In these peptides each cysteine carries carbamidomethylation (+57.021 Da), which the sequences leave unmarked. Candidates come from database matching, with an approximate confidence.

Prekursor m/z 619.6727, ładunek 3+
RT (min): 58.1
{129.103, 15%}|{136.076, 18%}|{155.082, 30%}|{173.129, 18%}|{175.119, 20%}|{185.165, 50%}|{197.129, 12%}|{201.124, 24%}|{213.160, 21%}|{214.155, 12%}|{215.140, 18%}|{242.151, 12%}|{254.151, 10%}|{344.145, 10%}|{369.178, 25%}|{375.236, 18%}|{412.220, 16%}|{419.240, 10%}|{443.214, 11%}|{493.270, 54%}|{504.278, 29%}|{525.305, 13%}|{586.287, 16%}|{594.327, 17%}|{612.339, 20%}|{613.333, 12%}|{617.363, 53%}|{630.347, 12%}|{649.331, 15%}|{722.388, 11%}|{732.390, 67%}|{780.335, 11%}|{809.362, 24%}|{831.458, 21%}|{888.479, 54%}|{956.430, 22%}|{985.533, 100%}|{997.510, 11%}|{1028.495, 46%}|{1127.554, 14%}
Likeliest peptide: QITSISIEPGVDIEVTR
Confidence: firm
Modified residues: none | Calculated monoisotopic mass: 1855.9891 Da | Mass error: +3.9 ppm | Intensity explained: 67% | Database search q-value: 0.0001 | Observed mass: 1855.996 Da
Peak assignments: y1 at 175.119, y3 at 375.236, y4 at 504.278, y5 at 617.363, y6 at 732.390, y7 at 831.458, y8 at 888.479, y9 at 985.533, y9(2+) at 493.270, b2 at 242.151, b6 at 630.347, y12-NH3(2+) at 649.331, b4-H2O at 412.220, b5-H2O at 525.305, b6-H2O at 612.339, a2 at 214.155, PG internal at 155.082, SI-CO internal at 173.129, IT-H2O internal at 197.129, SI internal at 201.124, IT internal at 215.140, PGV internal at 254.151, PGVD internal at 369.178

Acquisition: Proteolytic enzyme: trypsin. Frag. method: HCD.